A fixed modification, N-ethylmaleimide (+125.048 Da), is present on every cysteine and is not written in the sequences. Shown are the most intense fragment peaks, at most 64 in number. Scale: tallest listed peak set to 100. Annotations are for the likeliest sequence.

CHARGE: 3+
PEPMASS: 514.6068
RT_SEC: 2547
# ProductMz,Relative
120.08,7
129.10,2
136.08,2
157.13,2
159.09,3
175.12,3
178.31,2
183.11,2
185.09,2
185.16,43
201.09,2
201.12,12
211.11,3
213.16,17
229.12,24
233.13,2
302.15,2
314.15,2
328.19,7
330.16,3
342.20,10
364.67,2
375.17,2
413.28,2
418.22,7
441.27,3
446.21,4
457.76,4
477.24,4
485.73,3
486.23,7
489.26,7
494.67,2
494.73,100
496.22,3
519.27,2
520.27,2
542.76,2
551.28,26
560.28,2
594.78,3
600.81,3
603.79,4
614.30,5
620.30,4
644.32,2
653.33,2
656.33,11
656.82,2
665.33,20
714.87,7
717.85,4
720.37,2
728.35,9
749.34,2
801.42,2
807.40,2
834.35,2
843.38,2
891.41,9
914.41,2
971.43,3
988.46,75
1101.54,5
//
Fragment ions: 136.08: immonium Y; 175.12: y1; 185.16: a2; 201.12: internal VE-28; 211.11: internal VE-18; 213.16: b2; 229.12: internal VE; 328.19: internal VEV; 342.20: b3; 364.67: y6(2+); 375.17: internal PYN; 413.28: a4; 441.27: b4; 446.21: y7(2+); 477.24: y4; 485.73: y8-18(2+); 486.23: y8-17(2+); 494.73: y8(2+); 542.76: y9-17(2+); 551.28: y9(2+); 600.81: y10(2+); 614.30: y5; 656.33: y11-18(2+); 656.82: y11-17(2+); 665.33: y11(2+); 714.87: y12(2+); 728.35: y6; 891.41: y7; 971.43: y8-17; 988.46: y8; 1101.54: y9
Proposed peptide: IVEVIPYNHNTSR
Assignment confidence: 0.99
Alternative assignments: nothing close
Modifications: none
Theoretical neutral mass: 1540.7998 Da
Error: -0.8 ppm
Explained intensity: 82%
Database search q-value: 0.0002
Order taken from the database: N10-S12
Probably mixed in: KAELPEHEQGSVEMAGWR [z=4] - 418.22: y3; 489.26: y4; 620.30: y5; 749.34: y6

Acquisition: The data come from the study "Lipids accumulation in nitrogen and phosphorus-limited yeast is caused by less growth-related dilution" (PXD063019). Organisms in this study: Yarrowia lipolytica and Rhodotorula toruloides. Sample conditions: strain: IFO0880; material: cells; method: label-free data-dependent acquisition, Orbitrap Fusion Lumos. Peptides were generated by digestion with trypsin. The data were collected using HCD fragmentation.